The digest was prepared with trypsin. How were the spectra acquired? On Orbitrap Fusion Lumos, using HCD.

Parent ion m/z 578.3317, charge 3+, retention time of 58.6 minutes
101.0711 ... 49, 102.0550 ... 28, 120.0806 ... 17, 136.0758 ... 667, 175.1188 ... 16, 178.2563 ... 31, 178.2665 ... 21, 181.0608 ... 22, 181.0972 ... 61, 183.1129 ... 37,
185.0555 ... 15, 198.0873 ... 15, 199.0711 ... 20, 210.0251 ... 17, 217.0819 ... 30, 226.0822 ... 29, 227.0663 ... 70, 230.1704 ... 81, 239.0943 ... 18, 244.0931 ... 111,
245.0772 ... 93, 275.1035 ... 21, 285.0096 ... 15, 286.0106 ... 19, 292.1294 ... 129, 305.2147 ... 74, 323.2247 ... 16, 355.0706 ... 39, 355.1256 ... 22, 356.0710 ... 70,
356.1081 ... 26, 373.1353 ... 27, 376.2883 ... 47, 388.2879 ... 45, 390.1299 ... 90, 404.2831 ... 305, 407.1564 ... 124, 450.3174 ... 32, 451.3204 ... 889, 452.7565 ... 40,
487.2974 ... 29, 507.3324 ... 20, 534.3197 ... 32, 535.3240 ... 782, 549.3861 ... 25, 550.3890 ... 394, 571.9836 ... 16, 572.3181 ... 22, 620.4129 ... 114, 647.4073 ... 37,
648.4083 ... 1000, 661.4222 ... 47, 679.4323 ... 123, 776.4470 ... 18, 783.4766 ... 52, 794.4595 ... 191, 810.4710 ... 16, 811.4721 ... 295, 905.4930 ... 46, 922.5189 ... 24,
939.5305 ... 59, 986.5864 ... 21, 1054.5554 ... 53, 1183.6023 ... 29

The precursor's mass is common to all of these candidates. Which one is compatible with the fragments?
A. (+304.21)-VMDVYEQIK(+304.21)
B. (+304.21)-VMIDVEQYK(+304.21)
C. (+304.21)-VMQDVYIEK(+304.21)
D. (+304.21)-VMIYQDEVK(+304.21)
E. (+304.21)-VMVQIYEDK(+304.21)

Answer: D ((+304.21)-VMIYQDEVK(+304.21)).

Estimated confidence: 99%
Peaks accounted for:
b3+	648.4083
y1+	451.3204
b2+	535.3240
imm(Y)	136.0758
y2+	550.3890
b1+	404.2831
b4+	811.4721
y4+	794.4595
internal YQ	292.1294
internal YQD	407.1564
y3+	679.4323
a3+	620.4129
internal QD	244.0931
internal DE	245.0772
whole tag	305.2147
internal DE-H2O	227.0663
b5+	939.5305
b6+	1054.5554
a4+	783.4766
imm(Q)	101.0711
y3-H2O+	661.4222
a1+	376.2883
y5-NH3+	905.4930
y5-H2O++	452.7565
internal DE-CO	217.0819
b7+	1183.6023
imm(E)	102.0550
internal QDE	373.1353
y5+	922.5189
internal QDE-H2O	355.1256
a2+	507.3324
y4-H2O+	776.4470